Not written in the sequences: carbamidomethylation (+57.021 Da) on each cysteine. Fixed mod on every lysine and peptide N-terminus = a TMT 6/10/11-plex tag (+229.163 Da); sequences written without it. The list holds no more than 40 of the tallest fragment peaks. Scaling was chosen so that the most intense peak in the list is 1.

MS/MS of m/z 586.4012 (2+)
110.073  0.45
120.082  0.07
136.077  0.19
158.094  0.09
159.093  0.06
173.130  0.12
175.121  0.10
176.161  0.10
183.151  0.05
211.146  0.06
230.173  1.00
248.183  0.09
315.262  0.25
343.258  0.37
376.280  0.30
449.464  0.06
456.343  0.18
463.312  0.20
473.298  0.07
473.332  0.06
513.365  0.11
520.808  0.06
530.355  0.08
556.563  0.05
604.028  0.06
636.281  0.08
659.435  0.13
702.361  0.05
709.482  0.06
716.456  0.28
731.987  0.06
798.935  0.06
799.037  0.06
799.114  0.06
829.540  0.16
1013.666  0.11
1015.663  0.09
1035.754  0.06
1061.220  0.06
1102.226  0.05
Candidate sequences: {"ILGPVSK": "98%"}
Modified residues: only the fixed ones
Calculated monoisotopic mass: 1170.7742 Da
Precursor mass error: +11.6 ppm
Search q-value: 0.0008
Source protein: V-type immunoglobulin domain-containing suppressor of T-cell activation (Vsir, Q9D659)
Order not fixed by the main ion series: P4-V5
Peak assignments:
- cleaved tag, 230.17
- a1, 315.26
- b1, 343.26
- y1, 376.28
- b2, 456.34
- y2, 463.31
- b3, 513.37
- y4, 659.44
- b5, 709.48
- y5, 716.46
- y6, 829.54

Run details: Sample conditions: organism: Mus musculus; material: skin; treatment: vehicle (propylene glycol, ethanol, water); time: 1 week; fraction: 4. Digest: trypsin. Data were collected with HCD fragmentation on Q Exactive.